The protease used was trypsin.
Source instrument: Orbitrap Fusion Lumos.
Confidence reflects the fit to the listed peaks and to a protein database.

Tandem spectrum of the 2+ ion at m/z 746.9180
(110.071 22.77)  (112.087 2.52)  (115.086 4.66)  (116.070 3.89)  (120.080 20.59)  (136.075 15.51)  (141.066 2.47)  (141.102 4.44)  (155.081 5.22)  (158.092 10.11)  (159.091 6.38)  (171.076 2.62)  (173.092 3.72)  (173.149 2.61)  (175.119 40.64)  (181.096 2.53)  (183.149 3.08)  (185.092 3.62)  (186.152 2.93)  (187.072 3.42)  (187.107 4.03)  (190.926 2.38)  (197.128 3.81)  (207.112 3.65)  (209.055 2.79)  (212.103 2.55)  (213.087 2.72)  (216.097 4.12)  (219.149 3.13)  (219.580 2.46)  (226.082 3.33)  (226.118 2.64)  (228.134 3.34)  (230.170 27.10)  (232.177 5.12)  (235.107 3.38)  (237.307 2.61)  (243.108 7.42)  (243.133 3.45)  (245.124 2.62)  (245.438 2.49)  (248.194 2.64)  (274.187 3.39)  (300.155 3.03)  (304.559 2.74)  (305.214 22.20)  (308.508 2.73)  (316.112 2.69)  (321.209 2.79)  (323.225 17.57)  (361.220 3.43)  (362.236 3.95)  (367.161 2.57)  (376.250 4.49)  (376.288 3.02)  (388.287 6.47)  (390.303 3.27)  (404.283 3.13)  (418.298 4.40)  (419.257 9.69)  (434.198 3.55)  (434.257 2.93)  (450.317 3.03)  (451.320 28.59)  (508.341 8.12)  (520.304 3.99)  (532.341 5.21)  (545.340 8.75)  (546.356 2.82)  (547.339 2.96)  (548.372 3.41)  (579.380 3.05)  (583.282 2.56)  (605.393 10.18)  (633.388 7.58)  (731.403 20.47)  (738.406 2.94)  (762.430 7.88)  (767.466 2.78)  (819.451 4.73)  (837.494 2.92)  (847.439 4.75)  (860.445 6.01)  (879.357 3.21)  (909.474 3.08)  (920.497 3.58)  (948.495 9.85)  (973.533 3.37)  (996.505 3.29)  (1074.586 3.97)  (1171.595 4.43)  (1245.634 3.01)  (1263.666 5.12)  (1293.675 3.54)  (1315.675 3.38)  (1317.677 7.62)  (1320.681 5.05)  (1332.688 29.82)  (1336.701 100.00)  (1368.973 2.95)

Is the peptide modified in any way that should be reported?
Yes, namely a TMTpro tag on the N-terminus.

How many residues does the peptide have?
Residues: 11.

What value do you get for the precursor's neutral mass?
1491.821 Da, found by subtracting 1.00728 from the m/z and multiplying the difference by 2.

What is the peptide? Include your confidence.
(+304.21)-NTLEGELASVR (99%)

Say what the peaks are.
112.09 imm. R-NH3
158.09 y1-NH3
175.12 y1
274.19 y2
300.16 int(LEG)
305.21 cleaved tag
316.11 int(EGE)
361.22 y3
419.26 b1
520.30 b2
545.34 y5
605.39 a3
633.39 b3
731.40 y7
738.41 precursor-NH3++
762.43 b4
819.45 b5
860.45 y8
920.50 a6
948.50 b6
973.53 y9
1074.59 y10

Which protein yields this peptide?
Kinesin-like protein KIFC1 (Kifc1, Q9QWT9), residues 187 to 197; number of other genes with the same peptide: 2.

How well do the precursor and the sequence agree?
The computed m/z is 746.9182; the error is therefore -0.2 ppm.

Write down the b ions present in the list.
b1, b2, b3, b4, b5 and b6.